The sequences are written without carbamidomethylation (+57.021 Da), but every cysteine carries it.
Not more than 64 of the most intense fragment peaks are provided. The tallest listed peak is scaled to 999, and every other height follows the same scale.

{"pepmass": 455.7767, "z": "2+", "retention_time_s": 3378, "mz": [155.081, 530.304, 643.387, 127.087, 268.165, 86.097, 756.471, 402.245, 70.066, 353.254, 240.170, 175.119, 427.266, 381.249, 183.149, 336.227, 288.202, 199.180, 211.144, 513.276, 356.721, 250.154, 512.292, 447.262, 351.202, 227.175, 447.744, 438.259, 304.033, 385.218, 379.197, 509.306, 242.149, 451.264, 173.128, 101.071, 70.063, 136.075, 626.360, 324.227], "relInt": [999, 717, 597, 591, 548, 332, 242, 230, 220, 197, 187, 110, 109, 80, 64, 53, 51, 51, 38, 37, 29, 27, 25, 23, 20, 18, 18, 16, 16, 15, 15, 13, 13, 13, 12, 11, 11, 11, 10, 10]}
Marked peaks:
y1	175.119
y2	288.202
y3	402.245
y4	530.304
y5	643.387
y6	756.471
y7^2	427.266
b2	155.081
b3	268.165
b4	381.249
b5	509.306
y3-17	385.218
y4-18	512.292
y4-17	513.276
y5-17	626.360
b3-18	250.154
a2	127.087
a3	240.170
a4	353.254
p-17^2	447.262
int. PL-28	183.149
int. LL-28	199.180
int. PL	211.144
int. LL	227.175
int. LQ	242.149
int. PLL	324.227
imm(P)	70.066
imm(L/I)	86.097
imm(Q)	101.071
Ranked matches:
- GPLLQNLR (confidence 0.99)
Formula: C40H71N13O11; Theoretical neutral mass: 909.5396 Da; Precursor mass error: -0.8 ppm; Explained intensity: 96%; Bonds covered: 7 of 7; Protein match: Large subunit ribosomal protein L10-like (CNAG_03739, J9VKV8); Residues: 204-211; Protein's organism: Cryptococcus neoformans; Neutral mass: 909.539 Da; Residues whose order the peaks leave open: none

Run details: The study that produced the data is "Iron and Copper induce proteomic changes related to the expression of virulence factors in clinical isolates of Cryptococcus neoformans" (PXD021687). Sample species: Cryptococcus neoformans VNI. The sample: strain: clinical isolate 2807 (VNI); material: cytoplasmic protein extract of yeast cells; medium: minimal medium. The enzyme used for digestion was trypsin. The data come from Q Exactive HF.